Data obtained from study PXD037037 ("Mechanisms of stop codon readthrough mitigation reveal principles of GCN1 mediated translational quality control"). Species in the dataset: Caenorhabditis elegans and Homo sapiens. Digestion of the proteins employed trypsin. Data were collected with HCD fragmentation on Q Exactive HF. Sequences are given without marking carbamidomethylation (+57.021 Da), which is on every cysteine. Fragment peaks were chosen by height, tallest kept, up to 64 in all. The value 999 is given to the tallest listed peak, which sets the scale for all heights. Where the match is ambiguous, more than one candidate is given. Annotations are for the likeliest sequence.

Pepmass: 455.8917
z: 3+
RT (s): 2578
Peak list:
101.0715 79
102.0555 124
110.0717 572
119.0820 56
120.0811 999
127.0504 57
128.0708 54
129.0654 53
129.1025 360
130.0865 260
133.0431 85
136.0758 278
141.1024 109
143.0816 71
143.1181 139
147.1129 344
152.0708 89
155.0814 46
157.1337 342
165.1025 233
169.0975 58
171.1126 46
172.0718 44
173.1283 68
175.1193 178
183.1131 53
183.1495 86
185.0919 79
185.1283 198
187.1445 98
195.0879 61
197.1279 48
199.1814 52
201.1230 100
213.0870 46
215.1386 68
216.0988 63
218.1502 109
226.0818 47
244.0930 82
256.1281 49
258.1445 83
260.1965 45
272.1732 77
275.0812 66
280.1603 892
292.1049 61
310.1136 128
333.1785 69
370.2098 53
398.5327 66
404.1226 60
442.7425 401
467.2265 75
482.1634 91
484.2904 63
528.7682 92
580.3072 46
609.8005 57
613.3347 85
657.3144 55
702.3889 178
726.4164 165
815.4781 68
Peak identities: [(147.1129, "y1 +K"), (702.3889, "y6"), (815.4781, "y7 +I"), (609.8005, "y10^2 +CNE"), (129.1025, "y1-18"), (130.0865, "y1-17"), (258.1445, "y2-18"), (404.1226, "int CNE"), (102.0555, "immonium E"), (120.0811, "immonium F"), (133.0431, "immonium C(cam)")]
Putative peptide: FCNEIGNRVEK (0.90)
Modifications: only the fixed ones | Formula: C57H92N18O19S | Mass error: +1.9 ppm | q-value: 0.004 | Organism: Caenorhabditis elegans | Observed mass: 1364.653 Da | Order taken from the database: C2-E4, G6-E10